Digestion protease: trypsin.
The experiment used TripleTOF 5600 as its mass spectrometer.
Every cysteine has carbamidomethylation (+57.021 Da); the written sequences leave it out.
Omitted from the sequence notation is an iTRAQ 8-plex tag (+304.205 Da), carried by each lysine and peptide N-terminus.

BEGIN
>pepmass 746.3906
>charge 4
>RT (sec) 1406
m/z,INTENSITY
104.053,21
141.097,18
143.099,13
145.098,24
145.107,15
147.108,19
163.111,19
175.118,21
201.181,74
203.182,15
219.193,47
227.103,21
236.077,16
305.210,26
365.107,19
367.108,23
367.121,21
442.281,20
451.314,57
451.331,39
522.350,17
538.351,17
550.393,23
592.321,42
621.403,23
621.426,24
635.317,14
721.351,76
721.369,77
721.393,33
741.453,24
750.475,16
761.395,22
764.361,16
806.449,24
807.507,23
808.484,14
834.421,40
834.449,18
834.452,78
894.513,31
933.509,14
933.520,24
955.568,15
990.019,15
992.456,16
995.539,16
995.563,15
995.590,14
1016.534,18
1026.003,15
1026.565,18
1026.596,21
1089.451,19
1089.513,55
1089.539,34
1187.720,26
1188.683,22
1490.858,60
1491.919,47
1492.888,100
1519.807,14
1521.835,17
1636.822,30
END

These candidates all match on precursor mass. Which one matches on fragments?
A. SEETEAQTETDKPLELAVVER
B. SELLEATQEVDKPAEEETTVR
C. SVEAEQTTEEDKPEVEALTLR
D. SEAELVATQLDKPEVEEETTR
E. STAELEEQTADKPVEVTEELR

Result: D, SEAELVATQLDKPEVEEETTR.

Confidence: very strong, 99%
Fragment ions: 175.118 y1+; 592.321 b3+; 721.369 b4+; 761.395 y10++; 834.452 b5+; 933.520 b6+; 990.019 y14++; 992.456 y8+; 1016.534 y15-H2O++; 1089.513 y9+; 1521.835 y10+; 1636.822 y11+